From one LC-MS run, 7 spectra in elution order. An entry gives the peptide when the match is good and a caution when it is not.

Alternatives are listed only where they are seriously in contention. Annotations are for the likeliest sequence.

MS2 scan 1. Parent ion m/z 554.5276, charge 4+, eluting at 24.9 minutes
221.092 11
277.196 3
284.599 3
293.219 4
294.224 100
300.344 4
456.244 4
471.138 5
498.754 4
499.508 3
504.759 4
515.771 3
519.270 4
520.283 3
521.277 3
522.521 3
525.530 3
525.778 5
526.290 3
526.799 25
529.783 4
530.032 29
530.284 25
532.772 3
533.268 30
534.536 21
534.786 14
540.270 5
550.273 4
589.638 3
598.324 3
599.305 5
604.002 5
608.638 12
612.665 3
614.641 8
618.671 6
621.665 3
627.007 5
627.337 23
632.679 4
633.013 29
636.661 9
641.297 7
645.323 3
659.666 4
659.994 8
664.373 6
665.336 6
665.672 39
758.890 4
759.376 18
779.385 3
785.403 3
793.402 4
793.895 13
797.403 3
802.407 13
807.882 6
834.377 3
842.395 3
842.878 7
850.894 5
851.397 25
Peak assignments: y2 +LR(+6) 294.224 | y6 664.373 | y9^2 +PER(+6) 526.799 | y15^3 636.661 | y16^3 +S 665.672 | y16^4 499.508 | y17^4 +Y 540.270 | b2 +GY 221.092 | b7 834.377 | b8^2 +R(+6) 498.754 | b16^3 641.297 | y2-17 277.196 | b9-98^2 533.268 | parent-98^4 530.032 | parent-98^4 iso1 530.284
Match: GYSSNYR(+6)R(+6)S(ph)PER(+6)PTGDLR(+6)
Estimated confidence: 80%
Lower-ranked matches: something else 20%

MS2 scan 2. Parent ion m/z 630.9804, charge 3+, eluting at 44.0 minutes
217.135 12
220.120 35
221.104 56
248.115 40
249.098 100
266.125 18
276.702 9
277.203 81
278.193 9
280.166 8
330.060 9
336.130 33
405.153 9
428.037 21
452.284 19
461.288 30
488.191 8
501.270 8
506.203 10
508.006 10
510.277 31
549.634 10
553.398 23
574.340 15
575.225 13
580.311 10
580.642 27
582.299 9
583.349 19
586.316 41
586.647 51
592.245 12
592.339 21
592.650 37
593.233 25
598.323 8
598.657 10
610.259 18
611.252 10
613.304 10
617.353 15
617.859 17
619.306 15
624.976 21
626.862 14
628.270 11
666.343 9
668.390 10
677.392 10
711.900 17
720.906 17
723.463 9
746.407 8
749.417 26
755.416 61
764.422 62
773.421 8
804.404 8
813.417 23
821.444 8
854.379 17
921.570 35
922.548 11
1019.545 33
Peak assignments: y4 553.398 | y4^2 277.203 | y6 +ST(ph) 821.444 | y8 +PT 1019.545 | y8^2 510.277 | y14^2 813.417 | b2 +QH 266.125 | b6 628.270 | y6-98 723.463 | y8-98 921.570 | y8-98^2 461.288 | y8-18^2 501.270 | y10-98^2 583.349 | y11-98^2 626.862 | y12-98^2 677.392 | y13-98^2 720.906 | y14-98^2 764.422 | b2-18 248.115 | b2-17 249.098 | b3-17 336.130 | b6-18 610.259 | b8-18 854.379 | parent-98^3 598.323 | parent-18^3 624.976 | parent-98^3 iso1 598.657
Match: QHSSTSPFPTST(ph)PLR(+6)R(+6)
Estimated confidence: 75%
Lower-ranked matches: QHSSTSPFPTS(ph)TPLR(+6)R(+6) 20%

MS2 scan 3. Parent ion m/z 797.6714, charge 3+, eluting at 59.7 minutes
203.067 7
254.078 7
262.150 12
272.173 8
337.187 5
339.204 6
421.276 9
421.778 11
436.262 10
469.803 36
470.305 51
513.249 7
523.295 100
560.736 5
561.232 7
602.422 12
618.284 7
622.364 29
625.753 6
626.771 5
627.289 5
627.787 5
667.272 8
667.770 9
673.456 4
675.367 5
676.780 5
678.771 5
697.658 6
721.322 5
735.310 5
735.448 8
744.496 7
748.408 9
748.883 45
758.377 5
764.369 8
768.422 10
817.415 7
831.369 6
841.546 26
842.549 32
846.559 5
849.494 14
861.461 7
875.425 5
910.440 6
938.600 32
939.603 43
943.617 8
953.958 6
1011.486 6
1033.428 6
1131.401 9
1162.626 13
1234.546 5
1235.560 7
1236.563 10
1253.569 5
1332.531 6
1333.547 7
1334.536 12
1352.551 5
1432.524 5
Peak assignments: y3 +SAR(+6) 339.204 | y5 +PS 523.295 | y5^2 262.150 | y6 +V 622.364 | y7 +L 735.448 | y8 +N 849.494 | y11 +PSE 1162.626 | y15^2 817.415 | y17^2 +AD 910.440 | y18^2 +S 953.958 | y19^2 +D 1011.486 | b2 +DS 203.067 | y15-98^2 768.422 | y17-98^2 861.461 | b11-98 1131.401
Match: DSS(ph)DSADGR(+6)AT(ph)PSENLVPSSAR(+6)
Estimated confidence: 85%
Lower-ranked matches: DS(ph)SDSADGR(+6)AT(ph)PSENLVPSSAR(+6) 5%; DSSDS(ph)ADGR(+6)AT(ph)PSENLVPSSAR(+6) 5%
Bonds covered: 11 of 21
Order not fixed by the main ion series: D1-S2, A6-D7, G8-T11, P12-E14, P18-S19, S20-R22

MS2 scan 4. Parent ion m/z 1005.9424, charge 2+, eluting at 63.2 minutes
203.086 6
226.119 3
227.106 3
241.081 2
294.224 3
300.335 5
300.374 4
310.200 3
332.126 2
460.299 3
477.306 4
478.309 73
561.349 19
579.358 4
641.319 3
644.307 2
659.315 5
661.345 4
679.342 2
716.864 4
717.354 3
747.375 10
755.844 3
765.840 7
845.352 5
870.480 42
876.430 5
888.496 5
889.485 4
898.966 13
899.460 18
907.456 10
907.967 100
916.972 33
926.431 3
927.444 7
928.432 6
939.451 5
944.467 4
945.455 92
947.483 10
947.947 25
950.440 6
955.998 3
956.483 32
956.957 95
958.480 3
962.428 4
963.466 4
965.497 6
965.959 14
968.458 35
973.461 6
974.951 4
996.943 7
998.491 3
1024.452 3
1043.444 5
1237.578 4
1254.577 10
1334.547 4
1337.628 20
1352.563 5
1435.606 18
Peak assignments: y2 +LR(+6) 294.224 | y4 +PS 478.309 | y5 +T(ph) 659.315 | y8 +PPD 968.458 | b2 +R(+6)F 310.200 | b5 +STY 661.345 | b7 +SQ 876.430 | b8 +S(ph) 1043.444 | b11 +PPD 1352.563 | y4-18 460.299 | y5-98 561.349 | y5-18 641.319 | y8-98 870.480 | y8-18 950.440 | b5-17 644.307 | b8-98 945.455 | b11-98 1254.577 | b11-18 1334.547 | b12-98 1435.606 | parent-98^2 956.957 | parent-18^2 996.943
Match: R(+6)FSTYSQS(ph)PPDT(ph)PSLR(+6)
Estimated confidence: 90%
Bonds covered: 7 of 15
Order not fixed by the main ion series: R1-F2, S3-Y5, S6-Q7, P9-D11, P13-S14, L15-R16

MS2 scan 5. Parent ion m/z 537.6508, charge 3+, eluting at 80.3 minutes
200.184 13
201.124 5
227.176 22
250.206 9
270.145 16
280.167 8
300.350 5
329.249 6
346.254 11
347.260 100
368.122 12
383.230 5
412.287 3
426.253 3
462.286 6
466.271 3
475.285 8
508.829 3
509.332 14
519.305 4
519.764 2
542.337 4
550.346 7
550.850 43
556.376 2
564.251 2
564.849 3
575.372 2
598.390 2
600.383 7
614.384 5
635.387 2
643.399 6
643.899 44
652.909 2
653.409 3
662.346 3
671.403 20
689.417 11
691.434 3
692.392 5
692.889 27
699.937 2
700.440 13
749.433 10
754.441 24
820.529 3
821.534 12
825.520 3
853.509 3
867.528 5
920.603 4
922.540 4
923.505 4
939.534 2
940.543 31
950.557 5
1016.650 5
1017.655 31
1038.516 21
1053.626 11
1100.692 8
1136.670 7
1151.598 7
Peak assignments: y2 +VK(+4) 250.206 | y3 +P 347.260 | y4 +D 462.286 | y5 +I 575.372 | y6 +N 689.417 | y7 +K(+4) 821.534 | y8 +V 920.603 | y9 +P 1017.655 | y9^2 509.332 | y12^2 +SVT(ph) 692.889 | y13^2 +I 749.433 | b2 +II 227.176 | b8 922.540 | y3-18 329.249 | y6-18 671.403 | y10-98 1100.692 | y10-98^2 550.850 | y11-98^2 600.383 | y12-98^2 643.899 | y13-98^2 700.440 | IS internal 201.124 | SVT(ph) internal 368.122 | K(+4)NID internal 475.285 | PVK(+4)NI internal 556.376
Match: IISVT(ph)PVK(+4)NIDPVK(+4)
Estimated confidence: 99%
Bonds covered: 10 of 13
Order not fixed by the main ion series: S3-T5, V13-K14

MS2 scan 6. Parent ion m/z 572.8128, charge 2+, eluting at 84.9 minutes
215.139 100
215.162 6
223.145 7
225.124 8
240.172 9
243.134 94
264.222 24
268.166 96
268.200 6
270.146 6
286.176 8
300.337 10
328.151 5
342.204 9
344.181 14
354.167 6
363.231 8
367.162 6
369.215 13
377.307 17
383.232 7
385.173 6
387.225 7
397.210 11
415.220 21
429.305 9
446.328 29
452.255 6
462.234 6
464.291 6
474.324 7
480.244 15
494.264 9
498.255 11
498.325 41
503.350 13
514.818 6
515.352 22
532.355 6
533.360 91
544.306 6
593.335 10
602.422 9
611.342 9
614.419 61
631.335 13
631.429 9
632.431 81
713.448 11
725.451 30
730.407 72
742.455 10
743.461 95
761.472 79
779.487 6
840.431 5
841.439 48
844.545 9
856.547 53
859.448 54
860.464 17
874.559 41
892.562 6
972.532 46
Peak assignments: y2 +IK(+4) 264.222 | y3 +I 377.307 | y4 +S(ph) 544.306 | y5 +S 631.335 | y6 +V 730.407 | y7 +E 859.448 | y8 +L 972.532 | b3 +ATL 286.176 | b4 +E 415.220 | y4-98 446.328 | y5-98 533.360 | y6-98 632.431 | y7-98 761.472 | y7-18 841.439 | y8-98 874.559 | b3-18 268.166 | b4-18 397.210 | a4 387.225 | TL internal 215.139 | LE-18 internal 225.124 | LE internal 243.134 | LEV internal 342.204 | TLE internal 344.181
Match: ATLEVSS(ph)IIK(+4)
Estimated confidence: 95%
Bonds covered: 7 of 9
Order not fixed by the main ion series: A1-T2, I9-K10

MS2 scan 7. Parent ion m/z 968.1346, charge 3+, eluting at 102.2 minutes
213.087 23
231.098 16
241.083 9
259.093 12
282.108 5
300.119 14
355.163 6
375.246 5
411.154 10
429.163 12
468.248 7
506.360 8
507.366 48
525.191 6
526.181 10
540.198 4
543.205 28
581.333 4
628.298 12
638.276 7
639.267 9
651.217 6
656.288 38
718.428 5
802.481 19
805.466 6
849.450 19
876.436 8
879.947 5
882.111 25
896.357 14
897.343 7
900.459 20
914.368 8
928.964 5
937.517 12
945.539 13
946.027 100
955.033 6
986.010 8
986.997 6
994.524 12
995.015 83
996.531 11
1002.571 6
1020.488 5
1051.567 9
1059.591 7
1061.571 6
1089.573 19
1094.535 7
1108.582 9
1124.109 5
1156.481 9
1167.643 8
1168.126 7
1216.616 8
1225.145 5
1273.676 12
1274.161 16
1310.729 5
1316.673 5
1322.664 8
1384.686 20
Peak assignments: y4 507.366 | y7 +PES(ph) 900.459 | y9 +GH 1094.535 | y17^2 995.015 | y18^2 +I 1051.567 | y19^2 +N 1108.582 | y21^2 +SE 1216.616 | y23^2 +PD 1322.664 | y23^3 882.111 | b2 +EE 259.093 | b8 914.368 | y7-98 802.481 | y8-17 1020.488 | y12-98 1310.729 | y17-98^2 946.027 | y17-18^2 986.010 | y18-98^2 1002.571 | y19-98^2 1059.591 | y20-98^2 1124.109 | y22-98^2 1225.145 | y23-98^2 1273.676 | b2-18 241.083 | b5-18 540.198 | b8-18 896.357 | b8-17 897.343 | a2 231.098 | PD internal 213.087 | PDS-18 internal 282.108 | PDS internal 300.119 | PQE internal 355.163 | EPDS internal 429.163 | IPQE internal 468.248 | PDSEN internal 543.205 | PQELL internal 581.333 | PDSENI internal 656.288
Match: EEPDSENIPQELLSNLGHPES(ph)PPR(+6)K(+4)
Estimated confidence: 90%
Bonds covered: 8 of 24
Order not fixed by the main ion series: P3-D4, S5-E6, P9-L16, G17-H18, P19-S21, P22-K25

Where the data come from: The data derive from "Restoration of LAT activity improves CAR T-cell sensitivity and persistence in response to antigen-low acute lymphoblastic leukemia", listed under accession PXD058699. Derived from Homo sapiens. Recorded for this sample: strain: Jurkat (CD22BBz CAR clone) co-incubated with NALM6; material: cells; time: 15 min co-incubation; extract: phosphopeptides (TiO2 and Fe-NTA enrichment); fraction: high pH fraction 6. Proteolysis was carried out with trypsin. Tandem mass spectra were obtained on Q Exactive HF-X by means of HCD fragmentation.